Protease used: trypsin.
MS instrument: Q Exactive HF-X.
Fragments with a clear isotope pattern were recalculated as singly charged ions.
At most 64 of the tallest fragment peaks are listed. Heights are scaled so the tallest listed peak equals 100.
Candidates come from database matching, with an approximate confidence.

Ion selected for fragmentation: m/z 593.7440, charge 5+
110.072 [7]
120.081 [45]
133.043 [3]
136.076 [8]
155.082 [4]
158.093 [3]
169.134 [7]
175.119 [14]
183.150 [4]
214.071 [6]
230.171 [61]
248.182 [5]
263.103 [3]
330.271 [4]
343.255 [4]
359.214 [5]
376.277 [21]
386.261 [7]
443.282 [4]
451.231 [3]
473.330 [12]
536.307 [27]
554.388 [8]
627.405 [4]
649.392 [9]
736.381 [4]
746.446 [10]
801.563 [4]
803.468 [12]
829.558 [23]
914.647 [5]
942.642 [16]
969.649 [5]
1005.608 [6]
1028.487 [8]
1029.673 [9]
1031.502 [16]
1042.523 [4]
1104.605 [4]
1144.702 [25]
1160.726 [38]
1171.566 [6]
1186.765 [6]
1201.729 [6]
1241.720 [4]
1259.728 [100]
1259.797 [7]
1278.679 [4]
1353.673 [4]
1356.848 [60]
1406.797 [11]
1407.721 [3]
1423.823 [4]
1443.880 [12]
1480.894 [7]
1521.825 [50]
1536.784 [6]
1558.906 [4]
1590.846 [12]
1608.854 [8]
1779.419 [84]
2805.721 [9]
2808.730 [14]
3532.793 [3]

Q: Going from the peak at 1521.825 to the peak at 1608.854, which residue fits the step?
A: Gap of 87.029 observed, consistent with residue mass 87.032 for serine (S).

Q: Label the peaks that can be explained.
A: 120.08 = immonium F; 133.04 = immonium C(cam); 155.08 = internal-GP; 230.17 = tag ion; 263.10 = internal-DF; 359.21 = b1; 376.28 = y1; 536.31 = y2; 554.39 = internal-PVK[TMT6plex]; 649.39 = y3; 746.45 = y4; 801.56 = a3; 803.47 = y5; 829.56 = b3; 914.65 = a4; 942.64 = b4; 1029.67 = b5; 1144.70 = b6; 1160.73 = y6; 1241.72 = b7-H2O; 1259.73 = b7; 1259.80 = y7; 1356.85 = y8; 1406.80 = b8; 1443.88 = y9; 1521.83 = b9; 1558.91 = y10; 1590.85 = b10-H2O; 1608.85 = b10

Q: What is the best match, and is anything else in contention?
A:
1) [TMT6plex]-EIK[TMT6plex]LSDDFDSPVK[TMT6plex]GPLC[Carbamidomethyl]K[TMT6plex]: very strong, 99%

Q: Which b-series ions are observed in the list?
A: b1, b3, b4, b5, b6, b7, b8, b9 and b10.